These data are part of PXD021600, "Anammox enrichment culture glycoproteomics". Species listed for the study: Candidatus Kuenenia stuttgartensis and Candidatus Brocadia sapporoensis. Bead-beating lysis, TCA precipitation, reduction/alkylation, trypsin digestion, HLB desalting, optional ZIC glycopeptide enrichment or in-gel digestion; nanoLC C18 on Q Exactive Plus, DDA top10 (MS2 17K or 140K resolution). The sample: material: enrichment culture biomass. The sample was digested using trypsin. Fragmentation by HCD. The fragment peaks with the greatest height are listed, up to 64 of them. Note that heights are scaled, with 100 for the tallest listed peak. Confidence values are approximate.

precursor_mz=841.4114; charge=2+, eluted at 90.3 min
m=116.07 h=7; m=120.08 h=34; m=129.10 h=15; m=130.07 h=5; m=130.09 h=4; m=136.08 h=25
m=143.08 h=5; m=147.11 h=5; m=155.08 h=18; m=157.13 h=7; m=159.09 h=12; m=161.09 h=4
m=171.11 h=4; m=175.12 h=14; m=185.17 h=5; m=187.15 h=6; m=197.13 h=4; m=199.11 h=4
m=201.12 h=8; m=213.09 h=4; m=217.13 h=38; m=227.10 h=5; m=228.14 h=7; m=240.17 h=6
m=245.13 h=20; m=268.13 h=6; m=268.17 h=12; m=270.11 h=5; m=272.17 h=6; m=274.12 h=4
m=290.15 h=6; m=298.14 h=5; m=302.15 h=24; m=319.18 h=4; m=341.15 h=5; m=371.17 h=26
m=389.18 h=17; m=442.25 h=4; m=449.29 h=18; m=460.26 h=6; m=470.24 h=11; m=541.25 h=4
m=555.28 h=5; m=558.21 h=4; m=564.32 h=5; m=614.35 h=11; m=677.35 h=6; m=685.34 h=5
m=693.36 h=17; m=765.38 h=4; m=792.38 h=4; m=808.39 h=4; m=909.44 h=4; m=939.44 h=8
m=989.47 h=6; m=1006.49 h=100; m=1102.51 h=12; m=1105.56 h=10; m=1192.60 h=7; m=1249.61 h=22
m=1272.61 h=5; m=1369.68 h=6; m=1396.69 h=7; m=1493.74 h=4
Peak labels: {"1006.49": "y8+", "120.08": "immonium F", "302.15": "int(PFG)", "1249.61": "y11+", "449.29": "y3+", "693.36": "y5+", "389.18": "int(PFGS)", "1105.56": "y9+", "1396.69": "y12+", "1192.60": "y10+", "268.13": "b3-H2O+", "989.47": "b10+", "564.32": "y4+", "161.09": "a2+", "909.44": "y7+", "808.39": "y6+", "319.18": "y2-NH3+", "1493.74": "y13+", "558.21": "int(PTDED)"}
Match: STPFGSVPTDEDLFR[Methyl]
Confidence: speculative
Also possible: STPFGSVPTDED[Methyl]LFR (speculative)
Too few site-determining ions to place the modification firmly.
Precursor neutral mass: 1680.808 Da